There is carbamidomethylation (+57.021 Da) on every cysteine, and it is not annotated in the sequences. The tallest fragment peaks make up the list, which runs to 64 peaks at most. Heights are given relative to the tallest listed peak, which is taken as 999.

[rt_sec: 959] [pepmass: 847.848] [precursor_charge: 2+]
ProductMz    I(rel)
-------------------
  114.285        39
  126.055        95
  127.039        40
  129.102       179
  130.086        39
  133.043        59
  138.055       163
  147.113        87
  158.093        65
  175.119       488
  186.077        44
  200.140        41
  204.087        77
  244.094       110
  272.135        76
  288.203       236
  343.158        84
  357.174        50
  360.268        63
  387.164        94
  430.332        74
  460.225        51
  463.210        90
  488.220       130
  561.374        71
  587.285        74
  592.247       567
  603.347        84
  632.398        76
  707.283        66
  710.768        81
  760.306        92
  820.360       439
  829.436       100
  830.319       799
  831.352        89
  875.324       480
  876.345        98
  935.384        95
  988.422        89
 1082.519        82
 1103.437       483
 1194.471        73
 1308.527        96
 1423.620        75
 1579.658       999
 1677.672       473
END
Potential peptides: {"DRDNCVDIDECQR": "high"}
Elemental formula: C63H103N23O28S2
Calculated mass: 1693.6784 Da
Matched intensity: 56%
Bonds covered: 10 of 12
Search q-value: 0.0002
From protein: Fibrillin-2 (LOC100577456, A0A7M7MRJ5)
Location: 1883-1895
Order not shown by the fragments: C5-V6, C11-Q12
Labelled peaks:
175.119: y1+
463.210: y3+
592.247: y4+
707.283: y5+
820.360: y6+
935.384: y7+
1194.471: y9+
1308.527: y10+
1579.658: y12+
272.135: b2+
387.164: b3+
760.306: b6+
875.324: b7+
988.422: b8+
1103.437: b9+
158.093: y1-NH3+
488.220: int CVDI
133.043: immonium C(cam)

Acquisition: Source organism: Apis mellifera. The proteins were cleaved with trypsin. Run on Q Exactive.